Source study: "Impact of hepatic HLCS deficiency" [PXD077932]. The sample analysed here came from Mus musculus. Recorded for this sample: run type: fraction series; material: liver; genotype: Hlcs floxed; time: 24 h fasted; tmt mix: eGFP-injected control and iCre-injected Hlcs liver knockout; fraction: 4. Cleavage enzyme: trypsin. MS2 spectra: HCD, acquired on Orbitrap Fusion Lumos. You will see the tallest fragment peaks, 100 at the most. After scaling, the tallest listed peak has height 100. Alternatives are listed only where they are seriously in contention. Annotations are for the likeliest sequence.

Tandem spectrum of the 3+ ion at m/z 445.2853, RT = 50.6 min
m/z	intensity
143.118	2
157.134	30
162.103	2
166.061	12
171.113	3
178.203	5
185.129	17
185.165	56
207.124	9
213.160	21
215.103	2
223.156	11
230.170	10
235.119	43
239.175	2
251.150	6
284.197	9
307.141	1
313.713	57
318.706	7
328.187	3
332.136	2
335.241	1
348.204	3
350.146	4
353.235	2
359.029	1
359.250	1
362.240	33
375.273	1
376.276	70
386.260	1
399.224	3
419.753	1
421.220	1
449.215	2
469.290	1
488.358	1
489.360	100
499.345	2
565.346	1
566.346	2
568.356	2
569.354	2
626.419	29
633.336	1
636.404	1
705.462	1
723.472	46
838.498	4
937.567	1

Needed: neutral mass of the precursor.
With 1.00728 as the proton mass, (m/z − 1.00728) × 3 = 1332.834 Da.

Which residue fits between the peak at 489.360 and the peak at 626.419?
The interval measures 137.059 and matches histidine (H), residue mass 137.059.

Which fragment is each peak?
376.276  y1 +K[TMT6plex]
489.360  y2 +I
626.419  y3 +H
313.713  y3++
723.472  y4 +P
362.240  y4++
838.498  y5 +D
419.753  y5++
937.567  y6 +V
469.290  y6++
213.160  b2 +LV
284.197  b3 +A
359.250  y1-NH3
705.462  y4-H2O
185.165  a2
143.118  int. VA-CO
157.134  int. AI-CO
171.113  int. VA
185.129  int. AI
207.124  int. PH-CO
215.103  int. VD
223.156  int. HI-CO
235.119  int. PH
251.150  int. HI
328.187  int. IVD
348.204  int. PHI
350.146  int. DPH
399.224  int. AIVD
449.215  int. VDPH
230.170  tag ion

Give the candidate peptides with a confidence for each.
LVAIVDPHIK[TMT6plex] (confidence 0.99)

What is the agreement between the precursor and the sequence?
The theoretical m/z is 445.2850, which gives an error of +0.6 ppm.

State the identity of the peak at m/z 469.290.
m/z 469.290 is identified as y6++, representing the last 6 residues (VDPHIK), charge 2+.